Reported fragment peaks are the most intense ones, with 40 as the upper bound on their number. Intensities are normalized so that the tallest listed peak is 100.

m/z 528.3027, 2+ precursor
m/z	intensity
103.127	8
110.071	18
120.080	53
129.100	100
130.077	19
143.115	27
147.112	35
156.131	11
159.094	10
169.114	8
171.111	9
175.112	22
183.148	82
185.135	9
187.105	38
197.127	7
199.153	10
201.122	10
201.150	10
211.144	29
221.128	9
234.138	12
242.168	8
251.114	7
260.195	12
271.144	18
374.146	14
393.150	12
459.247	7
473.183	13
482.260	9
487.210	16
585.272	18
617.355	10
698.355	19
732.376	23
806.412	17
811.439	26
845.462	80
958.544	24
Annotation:
y1 +K	147.112
y2 +L	260.195
y5 +EEV	617.355
y6 +D	732.376
y7 +I	845.462
y8 +I	958.544
b2 +PI	211.144
a2	183.148
internal DEEV	473.183
Proposed peptide: PIIDEEVLK (very strong, 99%)
Modified residues: none
Elemental formula: C48H82N10O16
Monoisotopic mass: 1054.5910 Da
Precursor error: -0.2 ppm
Share of listed intensity explained: 35%
Backbone bonds with an ion: 6 of 8

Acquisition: The peptides result from digestion with trypsin.